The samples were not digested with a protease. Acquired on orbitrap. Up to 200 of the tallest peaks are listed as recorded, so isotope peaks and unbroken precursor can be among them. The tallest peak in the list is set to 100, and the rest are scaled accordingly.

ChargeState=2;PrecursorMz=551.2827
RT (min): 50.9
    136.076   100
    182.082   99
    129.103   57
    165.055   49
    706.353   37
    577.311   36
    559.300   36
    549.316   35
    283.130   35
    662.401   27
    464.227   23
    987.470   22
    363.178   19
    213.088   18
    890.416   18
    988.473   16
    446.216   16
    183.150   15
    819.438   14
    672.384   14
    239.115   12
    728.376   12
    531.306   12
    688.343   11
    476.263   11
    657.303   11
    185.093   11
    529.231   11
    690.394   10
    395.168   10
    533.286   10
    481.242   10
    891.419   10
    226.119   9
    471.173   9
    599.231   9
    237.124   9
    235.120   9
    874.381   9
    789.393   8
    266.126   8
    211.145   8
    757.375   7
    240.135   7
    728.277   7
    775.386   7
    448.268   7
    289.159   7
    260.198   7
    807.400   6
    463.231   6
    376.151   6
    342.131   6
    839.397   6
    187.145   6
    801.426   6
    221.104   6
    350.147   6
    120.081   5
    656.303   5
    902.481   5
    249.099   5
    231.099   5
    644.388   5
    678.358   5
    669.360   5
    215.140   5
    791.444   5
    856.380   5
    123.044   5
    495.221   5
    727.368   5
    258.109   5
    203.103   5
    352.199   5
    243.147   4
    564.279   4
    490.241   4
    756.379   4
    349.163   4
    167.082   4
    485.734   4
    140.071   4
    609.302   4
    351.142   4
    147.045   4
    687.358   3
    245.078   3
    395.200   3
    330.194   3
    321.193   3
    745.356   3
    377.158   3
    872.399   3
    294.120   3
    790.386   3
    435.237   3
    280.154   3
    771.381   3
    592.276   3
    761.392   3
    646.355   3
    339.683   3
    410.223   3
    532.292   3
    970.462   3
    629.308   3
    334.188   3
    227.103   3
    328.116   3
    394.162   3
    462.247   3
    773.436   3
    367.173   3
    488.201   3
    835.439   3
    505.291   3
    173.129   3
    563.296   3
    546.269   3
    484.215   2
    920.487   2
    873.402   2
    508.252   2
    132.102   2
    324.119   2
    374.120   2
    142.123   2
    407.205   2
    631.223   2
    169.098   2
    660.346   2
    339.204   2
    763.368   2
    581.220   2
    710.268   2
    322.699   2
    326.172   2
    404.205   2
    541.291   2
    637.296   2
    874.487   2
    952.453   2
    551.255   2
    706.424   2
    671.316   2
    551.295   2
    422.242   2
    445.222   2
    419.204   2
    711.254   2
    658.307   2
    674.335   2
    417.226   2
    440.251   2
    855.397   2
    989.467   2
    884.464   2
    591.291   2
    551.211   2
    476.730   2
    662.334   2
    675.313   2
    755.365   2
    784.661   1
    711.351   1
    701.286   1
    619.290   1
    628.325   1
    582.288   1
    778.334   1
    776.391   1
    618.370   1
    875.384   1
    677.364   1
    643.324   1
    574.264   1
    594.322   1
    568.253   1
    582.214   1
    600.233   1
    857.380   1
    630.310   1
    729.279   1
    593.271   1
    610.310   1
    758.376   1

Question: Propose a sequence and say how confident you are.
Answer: LPQHTIETY (near certain)

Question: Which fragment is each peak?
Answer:
y1	182.082
y2	283.130
y6	763.368
y7^2+	446.216
b2	211.145
b3	339.204
b4	476.263
b5	577.311
b5^2+	289.159
b6	690.394
b7	819.438
b7^2+	410.223
b8	920.487
y3-H2O	394.162
y6-H2O	745.356
y8-H2O	970.462
y8-H2O^2+	485.734
b3-H2O	321.193
b5-H2O	559.300
b5-H2O^2+	280.154
b6-H2O	672.384
b7-H2O	801.426
b8-H2O	902.481
a2	183.150
a4	448.268
a5	549.316
a6	662.401
a7	791.444
internal-HTI-H2O	334.188
internal-QHT-H2O	349.163
internal-HTI	352.199
internal-PQH	363.178
internal-QHT	367.173
internal-PQHT	464.227
internal-HTIE	481.242
internal-PQHTIE	706.353
Y immonium	136.076

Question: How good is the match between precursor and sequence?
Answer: The calculated m/z comes out at 551.2824, for an error of +0.6 ppm.

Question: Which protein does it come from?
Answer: Tumor protein 63 (TP63, Q9H3D4), residues 427 to 435.